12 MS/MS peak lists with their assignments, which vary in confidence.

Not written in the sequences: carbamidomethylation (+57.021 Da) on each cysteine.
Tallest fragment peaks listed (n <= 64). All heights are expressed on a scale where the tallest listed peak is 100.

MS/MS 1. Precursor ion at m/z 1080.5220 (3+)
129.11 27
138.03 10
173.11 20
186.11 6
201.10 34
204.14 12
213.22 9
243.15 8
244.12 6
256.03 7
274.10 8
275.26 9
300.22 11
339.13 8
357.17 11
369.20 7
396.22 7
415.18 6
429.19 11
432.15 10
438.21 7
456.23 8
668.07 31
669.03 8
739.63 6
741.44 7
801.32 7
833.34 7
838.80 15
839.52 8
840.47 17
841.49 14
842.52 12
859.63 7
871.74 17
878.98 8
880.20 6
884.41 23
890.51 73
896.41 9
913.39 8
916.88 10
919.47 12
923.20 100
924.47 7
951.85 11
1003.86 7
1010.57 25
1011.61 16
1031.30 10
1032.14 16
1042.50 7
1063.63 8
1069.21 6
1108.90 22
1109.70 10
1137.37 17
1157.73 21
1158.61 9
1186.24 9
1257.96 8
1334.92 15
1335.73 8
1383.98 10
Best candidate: TVVSSPGPGSGPGPGTTSGASS[+79.9663]PARPATPLVPCR
ID confidence: 70%
Other contenders: TVVSSPGPGSGPGPGTTSGAS[+79.9663]SPARPATPLVPCR 10%; TVVSSPGPGSGPGPGTTS[+79.9663]GASSPARPATPLVPCR 10%; TVVSSPGPGSGPGPGTT[+79.9663]SGASSPARPATPLVPCR 5%
Same sequence; the site is what is uncertain.
Ion assignments (first sequence): {"a2": 173.11, "b2": 201.10, "b3": 300.22, "b4-H2O": 369.20, "y3-NH3": 415.18, "y3": 432.15, "b5-H2O": 456.23, "y12++": 668.07, "y6": 741.44, "y7": 842.52, "y27+++": 871.74, "y28+++": 890.51, "y8-NH3": 896.41, "y8": 913.39, "y29+++": 923.20, "y30+++": 951.85, "y9": 1010.57, "y9 isotope": 1011.61, "y20++": 1032.14, "y22++ or y23-H3PO4++": 1108.90, "y24-H3PO4++": 1137.37, "y23++": 1157.73, "y24++": 1186.24, "y29++": 1383.98}

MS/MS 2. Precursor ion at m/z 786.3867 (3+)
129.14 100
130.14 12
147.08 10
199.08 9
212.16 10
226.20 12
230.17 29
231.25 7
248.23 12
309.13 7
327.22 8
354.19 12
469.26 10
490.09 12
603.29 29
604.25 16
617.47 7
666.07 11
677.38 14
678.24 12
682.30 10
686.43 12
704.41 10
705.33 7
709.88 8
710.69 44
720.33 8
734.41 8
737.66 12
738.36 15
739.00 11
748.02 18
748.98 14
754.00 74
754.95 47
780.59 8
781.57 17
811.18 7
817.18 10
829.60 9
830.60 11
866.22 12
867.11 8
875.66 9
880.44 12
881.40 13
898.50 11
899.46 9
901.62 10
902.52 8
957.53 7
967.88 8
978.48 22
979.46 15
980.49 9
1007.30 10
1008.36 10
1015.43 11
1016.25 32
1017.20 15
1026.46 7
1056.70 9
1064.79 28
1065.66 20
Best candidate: TKPTQAAGPSSPQKPPT[+79.9663]PEETK
ID confidence: 95%
Other contenders: TKPTQAAGPSS[+79.9663]PQKPPTPEETK 5%
Same sequence; the site is what is uncertain.
Chemical formula: C98H162N27O38P
Theoretical neutral mass: 2356.1312 Da
Stretches of unproven order: T1-K2, T4-Q5, G8-S10, P12-K14, P16-T17, P18-E20
Ion assignments (first sequence): {"y1-H2O": 129.14, "y1": 147.08, "b2-H2O": 212.16, "b2": 230.17, "y2": 248.23, "b3-H2O": 309.13, "b3": 327.22, "y5": 603.29, "y6-H3PO4": 686.43, "y12++": 709.88, "y21-H3PO4+++": 720.33, "b8-NH3": 738.36, "b15++": 739.00, "precursor-H3PO4+++": 754.00, "precursor-H2O+++": 780.59, "y15-H3PO4++": 781.57, "y15++": 830.60, "y16++": 866.22, "y8-H3PO4": 880.44, "y7": 881.40, "y17++": 901.62, "y8": 978.48, "y8 isotope": 979.46, "y19++": 1016.25, "b11": 1026.46, "y20++": 1064.79}

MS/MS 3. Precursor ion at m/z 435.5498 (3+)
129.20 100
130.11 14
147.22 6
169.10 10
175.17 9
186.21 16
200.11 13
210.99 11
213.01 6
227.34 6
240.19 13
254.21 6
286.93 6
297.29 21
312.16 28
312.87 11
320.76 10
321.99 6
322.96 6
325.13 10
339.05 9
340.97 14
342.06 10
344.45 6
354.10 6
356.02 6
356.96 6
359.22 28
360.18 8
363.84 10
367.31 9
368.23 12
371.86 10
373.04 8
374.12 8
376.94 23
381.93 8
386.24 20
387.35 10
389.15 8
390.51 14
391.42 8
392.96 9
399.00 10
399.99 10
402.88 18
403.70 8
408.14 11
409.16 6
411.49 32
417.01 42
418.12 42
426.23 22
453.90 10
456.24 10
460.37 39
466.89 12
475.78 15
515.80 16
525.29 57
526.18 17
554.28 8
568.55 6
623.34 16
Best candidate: AGKEPAKPS[+79.9663]PSR
ID confidence: 85%
Other contenders: AGKEPAKPSPS[+79.9663]R 10%
Same sequence; the site is what is uncertain.
Chemical formula: C52H90N17O20P
Theoretical neutral mass: 1303.6286 Da
Stretches of unproven order: A1-E4, P5-A6, P10-S11
Ion assignments (first sequence): {"b2 or b3++": 129.20, "y1": 175.17, "b3-NH3": 240.19, "y3": 359.22, "y3 isotope": 360.18, "b4-H2O": 368.23, "b4": 386.24, "b8++": 390.51, "y8-H3PO4++ or y7++": 411.49, "y8++": 460.37, "b6": 554.28, "y11-H3PO4++": 568.55, "y5": 623.34}

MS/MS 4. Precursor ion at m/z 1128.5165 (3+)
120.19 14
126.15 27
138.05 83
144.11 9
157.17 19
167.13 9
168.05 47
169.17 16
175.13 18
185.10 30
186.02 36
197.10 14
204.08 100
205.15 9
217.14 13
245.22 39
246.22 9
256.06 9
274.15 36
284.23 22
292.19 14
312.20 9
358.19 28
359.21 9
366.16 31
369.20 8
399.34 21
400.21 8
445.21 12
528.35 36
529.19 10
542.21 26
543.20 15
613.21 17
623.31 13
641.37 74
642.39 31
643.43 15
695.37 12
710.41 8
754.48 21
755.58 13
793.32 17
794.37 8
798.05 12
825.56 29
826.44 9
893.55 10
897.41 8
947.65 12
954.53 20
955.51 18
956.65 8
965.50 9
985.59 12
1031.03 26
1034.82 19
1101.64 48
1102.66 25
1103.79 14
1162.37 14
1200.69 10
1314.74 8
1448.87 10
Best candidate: SPVPFLPGTS[+79.9663]PSADGPDSFSCVFEAILESHR
ID confidence: 50%
Other contenders: SPVPFLPGTSPS[+79.9663]ADGPDSFSCVFEAILESHR 25%; SPVPFLPGT[+79.9663]SPSADGPDSFSCVFEAILESHR 10%; SPVPFLPGTSPSADGPDS[+79.9663]FSCVFEAILESHR 10%
Same sequence; the site is what is uncertain.
Ion assignments (first sequence): {"imm(F)": 120.19, "a2 or y1-H2O": 157.17, "b2-H2O": 167.13, "y1": 175.13, "b2": 185.10, "b3": 284.23, "y2": 312.20, "y3": 399.34, "y4 or b5": 528.35, "y5": 641.37, "y5 isotope": 642.39, "y6": 754.48, "y6 isotope": 755.58, "y13++": 798.05, "y7": 825.56, "y7 isotope": 826.44, "y16++": 947.65, "y8": 954.53, "b10-H3PO4": 965.50, "y9": 1101.64, "y9 isotope": 1102.66, "y10": 1200.69, "y24-H2O++": 1314.74}

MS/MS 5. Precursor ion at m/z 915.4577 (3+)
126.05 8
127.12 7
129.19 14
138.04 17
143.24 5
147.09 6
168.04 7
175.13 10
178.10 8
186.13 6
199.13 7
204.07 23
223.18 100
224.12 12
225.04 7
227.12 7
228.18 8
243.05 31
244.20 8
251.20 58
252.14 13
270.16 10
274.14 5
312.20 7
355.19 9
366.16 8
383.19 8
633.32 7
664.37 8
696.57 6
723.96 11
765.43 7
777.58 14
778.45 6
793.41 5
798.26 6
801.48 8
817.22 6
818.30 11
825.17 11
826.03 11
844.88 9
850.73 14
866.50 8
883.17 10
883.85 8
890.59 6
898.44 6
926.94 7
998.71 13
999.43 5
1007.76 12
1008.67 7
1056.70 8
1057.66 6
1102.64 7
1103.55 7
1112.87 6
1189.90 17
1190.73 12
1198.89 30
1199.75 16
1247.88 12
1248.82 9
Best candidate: HIPTALPVSGTLSS[+79.9663]SNPDLLQSHHR
ID confidence: 25%
Other contenders: HIPTALPVSGTLSSS[+79.9663]NPDLLQSHHR 25%; HIPTALPVSGTLS[+79.9663]SSNPDLLQSHHR 20%; HIPTALPVS[+79.9663]GTLSSSNPDLLQSHHR 20%
Same sequence; the site is what is uncertain.
Ion assignments (first sequence): {"b2++": 126.05, "y1": 175.13, "a2": 223.18, "b2": 251.20, "y2": 312.20, "b6": 633.32, "y5": 664.37, "y6": 777.58, "y6 isotope": 778.45, "a8": 801.48, "precursor-H3PO4+++": 883.17, "y7": 890.59, "y19-H3PO4++ or y18++": 1007.76, "y19++ or b11-H2O": 1056.70, "y9": 1102.64, "y23-H3PO4++ or y22++": 1198.89, "y23++": 1247.88}

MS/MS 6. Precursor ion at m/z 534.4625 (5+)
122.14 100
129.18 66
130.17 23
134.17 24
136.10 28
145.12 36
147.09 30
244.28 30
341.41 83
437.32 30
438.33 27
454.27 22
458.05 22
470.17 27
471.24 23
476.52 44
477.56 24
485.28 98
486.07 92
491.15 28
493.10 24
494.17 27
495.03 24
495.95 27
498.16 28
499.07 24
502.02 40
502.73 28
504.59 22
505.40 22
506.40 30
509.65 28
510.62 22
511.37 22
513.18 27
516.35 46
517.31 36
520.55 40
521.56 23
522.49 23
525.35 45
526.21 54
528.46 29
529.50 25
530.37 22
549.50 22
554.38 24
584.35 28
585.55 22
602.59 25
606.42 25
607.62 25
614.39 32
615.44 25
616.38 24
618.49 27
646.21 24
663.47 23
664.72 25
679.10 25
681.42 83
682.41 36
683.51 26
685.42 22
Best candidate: unidentified

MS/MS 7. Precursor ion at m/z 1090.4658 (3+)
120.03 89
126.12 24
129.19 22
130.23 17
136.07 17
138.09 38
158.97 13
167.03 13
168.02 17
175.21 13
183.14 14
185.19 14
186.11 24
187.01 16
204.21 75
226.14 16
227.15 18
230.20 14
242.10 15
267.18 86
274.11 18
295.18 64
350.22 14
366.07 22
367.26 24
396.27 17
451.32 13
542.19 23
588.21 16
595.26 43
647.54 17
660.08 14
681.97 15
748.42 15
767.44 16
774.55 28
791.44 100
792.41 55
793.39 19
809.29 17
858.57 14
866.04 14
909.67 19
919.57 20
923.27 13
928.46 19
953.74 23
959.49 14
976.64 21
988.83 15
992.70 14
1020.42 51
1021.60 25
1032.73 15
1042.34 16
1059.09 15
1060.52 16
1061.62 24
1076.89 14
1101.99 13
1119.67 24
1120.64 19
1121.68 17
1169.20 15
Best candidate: unknown

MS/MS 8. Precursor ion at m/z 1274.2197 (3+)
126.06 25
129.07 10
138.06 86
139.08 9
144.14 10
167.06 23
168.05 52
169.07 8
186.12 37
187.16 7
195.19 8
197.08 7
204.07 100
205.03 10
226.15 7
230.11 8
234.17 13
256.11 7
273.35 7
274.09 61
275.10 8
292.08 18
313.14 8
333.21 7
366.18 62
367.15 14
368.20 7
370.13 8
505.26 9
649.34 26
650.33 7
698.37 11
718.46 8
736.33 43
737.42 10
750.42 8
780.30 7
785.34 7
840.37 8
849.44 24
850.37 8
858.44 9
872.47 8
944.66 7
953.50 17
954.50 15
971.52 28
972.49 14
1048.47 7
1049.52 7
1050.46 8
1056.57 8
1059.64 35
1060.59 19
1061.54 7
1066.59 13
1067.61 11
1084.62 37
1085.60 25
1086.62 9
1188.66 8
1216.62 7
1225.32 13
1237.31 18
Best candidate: unknown

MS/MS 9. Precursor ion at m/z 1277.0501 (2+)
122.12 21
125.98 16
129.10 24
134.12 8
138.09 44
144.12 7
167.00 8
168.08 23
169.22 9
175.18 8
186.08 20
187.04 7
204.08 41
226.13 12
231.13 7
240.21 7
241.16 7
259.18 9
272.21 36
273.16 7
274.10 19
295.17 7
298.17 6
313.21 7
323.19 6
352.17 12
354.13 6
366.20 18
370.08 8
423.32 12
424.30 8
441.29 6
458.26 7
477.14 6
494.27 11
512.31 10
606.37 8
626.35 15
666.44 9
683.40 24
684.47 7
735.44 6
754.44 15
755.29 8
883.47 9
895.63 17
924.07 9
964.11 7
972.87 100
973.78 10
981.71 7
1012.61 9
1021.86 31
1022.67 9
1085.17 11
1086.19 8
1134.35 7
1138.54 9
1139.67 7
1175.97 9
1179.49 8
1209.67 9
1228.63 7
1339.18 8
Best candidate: GAASGPAPGPGPAEEAGS[+79.9663]EEAGPAGEPR
ID confidence: 98%
Chemical formula: C102H158N31O44P
Theoretical neutral mass: 2552.0817 Da
Stretches of unproven order: G1-A2, A3-A7, P10-G17, P23-A24, G25-E26
Ion assignments: {"b2": 129.10, "y1": 175.18, "a4": 259.18, "y2": 272.21, "b6-H2O": 423.32, "y4": 458.26, "b7-H2O": 494.27, "b7": 512.31, "y6": 626.35, "b9": 666.44, "y7": 683.40, "y7 isotope": 684.47, "a10": 735.44, "y8": 754.44, "y8 isotope": 755.29, "y9": 883.47, "y19-H3PO4++": 895.63, "y20-H3PO4++": 924.07, "y20++": 972.87, "y10": 1012.61, "y21++": 1021.86, "y24-H3PO4++": 1085.17, "y12-H3PO4": 1138.54, "y12-H3PO4 isotope": 1139.67, "y11": 1179.49, "y13-H3PO4": 1209.67, "b15-H2O": 1228.63}

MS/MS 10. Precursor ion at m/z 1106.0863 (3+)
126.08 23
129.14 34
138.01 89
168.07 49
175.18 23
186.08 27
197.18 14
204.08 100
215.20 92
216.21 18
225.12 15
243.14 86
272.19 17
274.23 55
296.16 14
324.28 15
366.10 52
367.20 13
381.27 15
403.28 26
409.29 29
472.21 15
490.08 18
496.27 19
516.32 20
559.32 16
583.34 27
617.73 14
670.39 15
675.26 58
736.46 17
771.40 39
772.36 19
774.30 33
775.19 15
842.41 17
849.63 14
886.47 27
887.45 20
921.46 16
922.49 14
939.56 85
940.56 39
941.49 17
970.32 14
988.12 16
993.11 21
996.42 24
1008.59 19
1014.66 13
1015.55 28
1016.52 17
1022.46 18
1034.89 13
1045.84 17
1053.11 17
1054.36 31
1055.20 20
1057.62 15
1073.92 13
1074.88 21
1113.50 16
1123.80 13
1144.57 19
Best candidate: no confident match

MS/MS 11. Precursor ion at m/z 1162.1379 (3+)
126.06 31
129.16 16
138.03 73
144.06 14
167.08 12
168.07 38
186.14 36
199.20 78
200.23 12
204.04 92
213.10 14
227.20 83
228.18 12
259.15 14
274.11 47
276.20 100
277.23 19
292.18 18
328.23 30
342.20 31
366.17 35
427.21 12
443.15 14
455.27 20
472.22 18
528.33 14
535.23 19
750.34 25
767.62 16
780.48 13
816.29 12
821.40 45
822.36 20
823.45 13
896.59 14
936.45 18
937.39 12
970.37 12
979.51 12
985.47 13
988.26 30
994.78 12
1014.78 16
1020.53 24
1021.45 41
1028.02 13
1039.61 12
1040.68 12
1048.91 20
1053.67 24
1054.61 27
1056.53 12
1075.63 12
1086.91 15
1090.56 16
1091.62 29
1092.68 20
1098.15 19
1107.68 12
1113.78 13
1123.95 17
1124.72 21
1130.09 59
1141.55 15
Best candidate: no confident match

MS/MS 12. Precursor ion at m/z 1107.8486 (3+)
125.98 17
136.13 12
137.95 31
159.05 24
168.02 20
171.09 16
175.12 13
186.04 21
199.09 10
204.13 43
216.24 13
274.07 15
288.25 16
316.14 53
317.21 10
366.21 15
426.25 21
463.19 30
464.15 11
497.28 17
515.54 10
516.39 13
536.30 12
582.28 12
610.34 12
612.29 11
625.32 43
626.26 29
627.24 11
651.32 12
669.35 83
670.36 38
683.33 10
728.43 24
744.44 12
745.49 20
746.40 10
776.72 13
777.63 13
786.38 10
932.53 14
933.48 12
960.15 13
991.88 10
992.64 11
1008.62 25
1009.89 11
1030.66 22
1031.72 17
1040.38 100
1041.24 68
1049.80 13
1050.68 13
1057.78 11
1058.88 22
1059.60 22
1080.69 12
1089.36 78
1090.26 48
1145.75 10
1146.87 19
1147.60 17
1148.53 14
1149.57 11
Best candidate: no peptide assigned

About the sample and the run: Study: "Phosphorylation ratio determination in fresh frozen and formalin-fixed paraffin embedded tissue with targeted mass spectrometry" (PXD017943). The sample was prepared from Homo sapiens. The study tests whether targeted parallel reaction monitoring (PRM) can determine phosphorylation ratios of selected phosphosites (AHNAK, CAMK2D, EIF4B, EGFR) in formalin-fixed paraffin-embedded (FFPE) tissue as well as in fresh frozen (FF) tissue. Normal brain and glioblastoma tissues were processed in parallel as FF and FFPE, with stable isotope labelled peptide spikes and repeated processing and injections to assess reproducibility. The peptides were measured on Orbitrap Fusion Lumos. Low-resolution MS/MS; allow 0.5 m/z on fragment masses.